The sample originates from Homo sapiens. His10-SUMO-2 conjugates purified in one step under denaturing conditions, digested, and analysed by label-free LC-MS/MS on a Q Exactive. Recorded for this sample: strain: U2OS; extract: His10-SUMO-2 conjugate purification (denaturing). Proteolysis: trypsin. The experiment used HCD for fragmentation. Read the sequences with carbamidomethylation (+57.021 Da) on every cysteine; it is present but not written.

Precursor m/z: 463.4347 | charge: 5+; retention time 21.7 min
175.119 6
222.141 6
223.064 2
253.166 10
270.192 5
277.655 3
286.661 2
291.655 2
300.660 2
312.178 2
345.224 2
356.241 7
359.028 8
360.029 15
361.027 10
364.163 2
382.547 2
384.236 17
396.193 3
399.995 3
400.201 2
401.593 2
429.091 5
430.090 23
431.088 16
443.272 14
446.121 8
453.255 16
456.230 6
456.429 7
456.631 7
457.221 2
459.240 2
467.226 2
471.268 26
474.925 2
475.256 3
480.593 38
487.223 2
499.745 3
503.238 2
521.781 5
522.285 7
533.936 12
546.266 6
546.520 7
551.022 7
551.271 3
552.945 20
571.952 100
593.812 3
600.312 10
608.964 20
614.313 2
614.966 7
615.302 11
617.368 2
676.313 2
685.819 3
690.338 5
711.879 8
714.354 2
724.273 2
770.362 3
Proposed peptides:
1. IRGGSEGGCPRGSPVRCGQAVR - 99%
PTMs: only the fixed ones; Monoisotopic mass: 2312.1338 Da; Precursor mass error: +1.4 ppm; Matched intensity: 62%; Bonds covered: 12 of 21; From protein: Stromal cell-derived factor 2-like protein 1 (SDF2L1, Q9HCN8); Residues: 84-105
Peak assignments:
175.119 6 y_1
222.141 6 ?
223.064 2 ?
253.166 10 b_2-NH3
270.192 5 b_2
277.655 3 ?
286.661 2 ?
291.655 2 b_6-H2O++
300.660 2 b_6++
312.178 2 ?
345.224 2 y_3
356.241 7 a_4
359.028 8 ?
360.029 15 ?
361.027 10 ?
364.163 2 ?
382.547 2 ?
384.236 17 b_4
396.193 3 ?
399.995 3 ?
400.201 2 ?
401.593 2 ?
429.091 5 ?
430.090 23 ?
431.088 16 ?
443.272 14 a_5
446.121 8 ?
453.255 16 b_5-H2O
456.230 6 ?
456.429 7 ?
456.631 7 ?
457.221 2 ?
459.240 2 ?
467.226 2 ?
471.268 26 b_5
474.925 2 ?
475.256 3 ?
480.593 38 y_13+++
487.223 2 ?
499.745 3 ?
503.238 2 ?
521.781 5 y_9++
522.285 7 y_9++ M+1
533.936 12 y_14+++
546.266 6 ?
546.520 7 ?
551.022 7 ?
551.271 3 ?
552.945 20 y_15+++
571.952 100 y_16+++
593.812 3 y_11++
600.312 10 b_6
608.964 20 ?
614.313 2 ?
614.966 7 y_17+++
615.302 11 y_17+++ M+1
617.368 2 ?
676.313 2 b_14-NH3++
685.819 3 ?
690.338 5 y_6
711.879 8 y_13-NH3++
714.354 2 b_8
724.273 2 ?
770.362 3 ?